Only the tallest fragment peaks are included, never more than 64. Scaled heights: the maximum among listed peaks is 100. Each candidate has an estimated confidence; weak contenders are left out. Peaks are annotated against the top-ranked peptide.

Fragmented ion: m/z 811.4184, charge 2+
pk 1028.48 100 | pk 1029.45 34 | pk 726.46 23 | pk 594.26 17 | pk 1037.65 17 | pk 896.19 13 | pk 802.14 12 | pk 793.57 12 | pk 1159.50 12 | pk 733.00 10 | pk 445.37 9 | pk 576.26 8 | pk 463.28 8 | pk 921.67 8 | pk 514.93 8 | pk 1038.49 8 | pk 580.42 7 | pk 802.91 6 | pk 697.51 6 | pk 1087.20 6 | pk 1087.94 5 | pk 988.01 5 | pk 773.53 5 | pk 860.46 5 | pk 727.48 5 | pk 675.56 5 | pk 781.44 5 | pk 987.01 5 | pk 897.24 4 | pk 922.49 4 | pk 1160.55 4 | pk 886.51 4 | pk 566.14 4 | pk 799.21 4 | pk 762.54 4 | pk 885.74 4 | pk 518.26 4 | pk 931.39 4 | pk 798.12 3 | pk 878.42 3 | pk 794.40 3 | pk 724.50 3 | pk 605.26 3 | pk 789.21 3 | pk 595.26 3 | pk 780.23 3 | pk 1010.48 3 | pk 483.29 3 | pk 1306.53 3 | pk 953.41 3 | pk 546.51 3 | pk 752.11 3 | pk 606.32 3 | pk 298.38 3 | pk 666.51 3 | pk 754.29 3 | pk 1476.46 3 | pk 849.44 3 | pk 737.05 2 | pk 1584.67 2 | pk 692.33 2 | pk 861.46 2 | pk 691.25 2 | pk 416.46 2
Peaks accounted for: y8 773.53 | y9 +S 860.46 | y10 +A 931.39 | y11 +P 1028.48 | y11²⁺ 514.93 | y12 +M 1159.50 | y12²⁺ 580.42 | y13 +F 1306.53 | y14²⁺ +S 697.51 | b4 463.28 | b5 +M 594.26 | b6 +P 691.25 | b8 +AS 849.44 | y11-H2O 1010.48 | b4-H2O 445.37 | b5-H2O 576.26 | a5 566.14 | a9 878.42 | precursor-H2O²⁺ 802.14 | b5 iso1 595.26 | y9 iso1 861.46 | y11 iso1 1029.45 | y12 iso1 1160.55
Possible peptides:
* DLSFMPASGQTGLGIK [0.99]
Chemical formula: C71H116N18O23S
Calculated monoisotopic mass: 1620.8181 Da
Error: +2.5 ppm
Intensity explained: 55%
Bonds covered: 7 of 15
Source protein: Tr-type G domain-containing protein (BEMITA_LOCUS4485, A0A9P0EZ78)

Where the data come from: Organism: Bemisia tabaci. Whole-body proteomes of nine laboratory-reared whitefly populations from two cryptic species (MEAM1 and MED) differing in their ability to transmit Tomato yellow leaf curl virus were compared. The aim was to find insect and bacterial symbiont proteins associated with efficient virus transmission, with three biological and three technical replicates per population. Experimental condition: material: whole adult insects; medium: cotton seedlings. Proteins were digested with trypsin. Instrument: LTQ Orbitrap Velos. Fragment m/z values are accurate only to about 0.5.